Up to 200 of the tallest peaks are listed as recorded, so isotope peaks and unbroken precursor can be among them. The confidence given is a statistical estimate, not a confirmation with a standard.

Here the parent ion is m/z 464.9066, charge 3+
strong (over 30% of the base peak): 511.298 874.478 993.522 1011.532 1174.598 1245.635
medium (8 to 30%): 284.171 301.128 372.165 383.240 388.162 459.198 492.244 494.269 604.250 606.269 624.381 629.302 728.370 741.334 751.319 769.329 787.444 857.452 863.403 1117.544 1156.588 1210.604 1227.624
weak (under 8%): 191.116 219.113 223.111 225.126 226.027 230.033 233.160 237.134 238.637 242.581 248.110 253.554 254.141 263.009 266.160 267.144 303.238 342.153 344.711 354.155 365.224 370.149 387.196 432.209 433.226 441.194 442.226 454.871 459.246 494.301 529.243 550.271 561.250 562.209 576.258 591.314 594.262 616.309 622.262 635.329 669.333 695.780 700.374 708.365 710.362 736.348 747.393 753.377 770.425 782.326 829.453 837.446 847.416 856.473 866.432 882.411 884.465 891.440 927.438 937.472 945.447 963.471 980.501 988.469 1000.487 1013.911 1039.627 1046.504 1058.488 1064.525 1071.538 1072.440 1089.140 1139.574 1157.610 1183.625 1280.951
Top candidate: FAYHSYLQVHK
Confidence: 0.99
Alternative assignments: none close
Modified residues: none; Calculated mass: 1391.6986 Da; Intensity explained: 68%; Bonds covered: 9 of 10; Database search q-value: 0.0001; Neutral mass: 1391.698 Da; Stretches of unproven order: H10-K11
Assigned peaks: 1011.532 (y8), 1245.635 (y10), 874.478 (y7), 993.522 (y8-H2O), 1174.598 (y9), 511.298 (y4), 787.444 (y6), 372.165 (internal AYH), 301.128 (internal YH), 624.381 (y5), 1156.588 (y9-H2O), 606.269 (b5), 741.334 (a6), 769.329 (b6), 1227.624 (y10-H2O), 383.240 (y3), 388.162 (internal YHS), 494.269 (y4-NH3), 459.198 (internal AYHS), 857.452 (y7-NH3), 284.171 (y2), 751.319 (b6-H2O), 492.244 (internal SYLQ), 370.149 (internal YHS-H2O), 882.411 (b7), 770.425 (y6-NH3), 266.160 (y2-H2O), 856.473 (y7-H2O), 267.144 (y2-NH3), 191.116 (a2), 237.134 (internal VH), 219.113 (b2)

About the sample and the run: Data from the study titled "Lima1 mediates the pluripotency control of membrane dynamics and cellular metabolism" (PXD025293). Sample: Mus musculus. Protease: trypsin. MS instrument: timsTOF Pro. The software merged each recognised isotope cluster into one peak at charge 1.